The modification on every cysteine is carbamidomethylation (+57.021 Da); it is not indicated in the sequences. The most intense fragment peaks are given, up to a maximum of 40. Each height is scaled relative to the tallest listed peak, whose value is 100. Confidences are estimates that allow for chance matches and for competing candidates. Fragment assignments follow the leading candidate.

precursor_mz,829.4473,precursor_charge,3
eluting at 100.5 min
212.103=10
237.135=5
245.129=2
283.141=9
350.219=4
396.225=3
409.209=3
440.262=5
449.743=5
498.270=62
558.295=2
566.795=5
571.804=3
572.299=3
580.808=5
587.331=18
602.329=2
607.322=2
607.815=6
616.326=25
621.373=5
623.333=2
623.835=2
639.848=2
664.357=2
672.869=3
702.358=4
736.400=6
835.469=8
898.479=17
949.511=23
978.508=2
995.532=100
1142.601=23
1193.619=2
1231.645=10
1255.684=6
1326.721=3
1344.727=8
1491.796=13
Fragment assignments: 212.103 NP internal, 237.135 b2, 245.129 FP internal, 283.141 PNA internal, 350.219 b3, 396.225 PNAL internal, 409.209 PPVD internal, 440.262 y4, 449.743 y8++, 498.270 y9++, 571.804 y10++, 572.299 b11-NH3++, 580.808 b11++, 587.331 y5, 607.322 b12-H2O++, 607.815 b12-NH3++, 616.326 b12++, 621.373 b6, 664.357 b13-NH3++, 672.869 b13++, 702.358 y6, 736.400 b7, 835.469 b8, 898.479 y8, 949.511 b9, 978.508 y9-NH3, 995.532 y9, 1142.601 y10, 1231.645 b12, 1255.684 y11, 1326.721 y12, 1344.727 b13, 1491.796 b14
Peptide: VHLTGIDVNPNALFPPVDFPAPR, probability 99%
Error: +3.3 ppm
Intensity explained: 96%
Bond coverage: 14 of 22
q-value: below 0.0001

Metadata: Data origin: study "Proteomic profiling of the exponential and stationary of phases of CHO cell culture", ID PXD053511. The sample analysed here came from Cricetulus griseus. Experimental condition: strain: CHO-K1GS (non-antibody producing); material: cell pellet; medium: CD FortiCHO with 4 mM L-glutamine; treatment: cycloheximide before harvest; dose: 100 µg/ml for 5 min; time: 96 h (exponential phase). The protein sample was treated with trypsin for digestion. Spectra from Orbitrap Eclipse, fragmentation method HCD.